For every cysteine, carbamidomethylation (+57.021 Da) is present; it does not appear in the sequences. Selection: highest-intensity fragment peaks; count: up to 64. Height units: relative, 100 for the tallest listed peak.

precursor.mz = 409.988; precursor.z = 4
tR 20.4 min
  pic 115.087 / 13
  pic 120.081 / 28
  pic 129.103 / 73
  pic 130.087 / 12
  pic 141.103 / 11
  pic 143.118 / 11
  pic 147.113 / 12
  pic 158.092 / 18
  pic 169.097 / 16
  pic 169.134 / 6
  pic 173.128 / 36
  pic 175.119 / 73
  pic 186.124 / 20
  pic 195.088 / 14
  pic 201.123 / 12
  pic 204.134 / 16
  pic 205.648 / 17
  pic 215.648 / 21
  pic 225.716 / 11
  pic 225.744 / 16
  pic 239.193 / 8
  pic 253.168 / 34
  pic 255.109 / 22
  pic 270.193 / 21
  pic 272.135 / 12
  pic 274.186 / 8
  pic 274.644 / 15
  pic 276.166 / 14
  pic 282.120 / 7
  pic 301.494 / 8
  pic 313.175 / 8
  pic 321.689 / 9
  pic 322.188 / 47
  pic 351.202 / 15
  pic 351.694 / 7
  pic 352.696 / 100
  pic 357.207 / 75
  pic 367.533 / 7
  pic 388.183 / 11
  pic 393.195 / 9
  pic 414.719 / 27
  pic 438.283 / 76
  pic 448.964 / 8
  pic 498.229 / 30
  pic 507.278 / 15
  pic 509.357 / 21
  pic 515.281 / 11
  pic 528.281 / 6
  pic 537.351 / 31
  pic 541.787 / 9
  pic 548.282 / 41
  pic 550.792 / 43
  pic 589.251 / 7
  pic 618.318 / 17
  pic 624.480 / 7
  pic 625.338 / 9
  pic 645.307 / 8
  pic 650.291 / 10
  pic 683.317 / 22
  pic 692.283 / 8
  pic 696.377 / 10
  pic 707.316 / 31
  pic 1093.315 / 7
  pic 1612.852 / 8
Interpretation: LRPAVSGKDAPDRVR
Conf.: near certain
Competing matches: n/a
Formula: C69H121N25O21
Calculated mass: 1635.9169 Da
Matched intensity: 39%
Bonds covered: 10 of 14
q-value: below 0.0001
Measured neutral mass: 1635.923 Da
Ions assigned: b4+ at 438.283; y6++ at 357.207; y1+ at 175.119; y10++ at 550.792; b2-NH3+ at 253.168; b5+ at 537.351; y7++ at 414.719; a5+ at 509.357; b2+ at 270.193; y3++ at 215.648; y1-NH3+ at 158.092; y9++ at 507.278; internal-SGKD at 388.183; y6-NH3+ at 696.377; y10-H2O++ at 541.787; y5-NH3+ at 625.338; y5++ at 321.689; y2+ at 274.186; y5-NH3++ at 313.175; y10+++ at 367.533

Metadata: Material from Streptomyces peucetius subsp. caesius was analysed. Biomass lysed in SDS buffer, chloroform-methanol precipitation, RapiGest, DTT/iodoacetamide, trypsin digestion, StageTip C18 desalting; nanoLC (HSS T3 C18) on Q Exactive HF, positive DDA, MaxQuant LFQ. The digesting enzyme was trypsin. Run on Q Exactive HF, fragmented with HCD.